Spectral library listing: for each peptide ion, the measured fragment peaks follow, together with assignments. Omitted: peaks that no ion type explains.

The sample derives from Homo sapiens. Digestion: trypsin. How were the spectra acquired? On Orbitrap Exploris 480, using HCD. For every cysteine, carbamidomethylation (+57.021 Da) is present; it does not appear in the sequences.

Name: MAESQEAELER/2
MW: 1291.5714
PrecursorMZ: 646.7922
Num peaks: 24
173.092 5 int(AE-CO)
175.091 66 a2
175.120 25 y1
201.088 12 int(AE)
203.086 56 b2
216.099 8 int(SQ)
288.118 4 int(AES)
304.163 9 y2
332.129 19 b3
417.247 18 y3
419.157 4 b4
428.709 4 y7-H2O²⁺
546.290 17 y4
617.327 51 y5
728.359 8 y6-H2O
746.370 59 y6
857.402 14 y7-NH3
874.429 39 y7
943.451 7 y8-H2O
944.427 6 y8-NH3
961.461 100 y8
1072.490 13 y9-H2O
1090.505 67 y9
1161.541 39 y10
Probability correct: 99%

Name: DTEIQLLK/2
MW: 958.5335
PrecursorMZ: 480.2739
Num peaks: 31
129.103 24 y1-H2O
130.087 28 y1-NH3
147.113 59 y1
189.087 100 a2
199.072 47 b2-H2O
203.103 9 int(TE-CO)
213.088 6 int(TE-H2O)
214.155 5 int(IQ-CO)
215.139 7 int(EI-CO)
217.082 35 b2
225.124 7 int(EI-H2O)
231.098 9 int(TE)
242.150 29 int(IQ)
243.135 4 int(EI)
260.197 30 y2
328.114 32 b3-H2O
346.125 14 b3
353.182 23 int(EIQ-H2O)
355.234 25 int(IQL)
371.193 33 int(EIQ)
373.281 27 y3
459.209 5 b4
468.318 4 int(IQLL)
471.266 5 prec-H2O²⁺
483.329 11 y4-H2O
484.276 17 int(EIQL)
484.315 19 y4-NH3
501.340 34 y4
614.424 78 y5
725.456 16 y6-H2O
743.467 94 y6
Probability correct: 99%

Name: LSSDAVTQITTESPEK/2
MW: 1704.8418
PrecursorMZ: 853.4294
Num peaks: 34
129.103 8 y1-H2O
130.086 5 y1-NH3
147.113 7 y1
173.129 9 a2
201.124 14 b2
230.113 7 int(TQ)
270.145 6 b3-H2O
272.089 5 int(SSD-H2O)
274.103 12 int(SDA)
290.098 8 int(SSD)
361.137 22 int(SSDA)
373.208 23 y3
403.183 8 b4
446.225 8 a5
456.208 6 b5-H2O
460.241 21 y4
474.219 11 b5
545.292 5 a6
555.279 5 b6-H2O
573.287 5 b6
690.327 13 y6
791.379 38 y7
802.394 6 b8
904.462 30 y8
1014.518 5 y9-H2O
1015.500 8 y9-NH3
1032.525 24 y9
1115.555 6 y10-H2O
1133.569 100 y10
1232.638 31 y11
1303.679 12 y12
1418.699 8 y13
1505.724 17 y14
1592.758 6 y15
Probability correct: 99%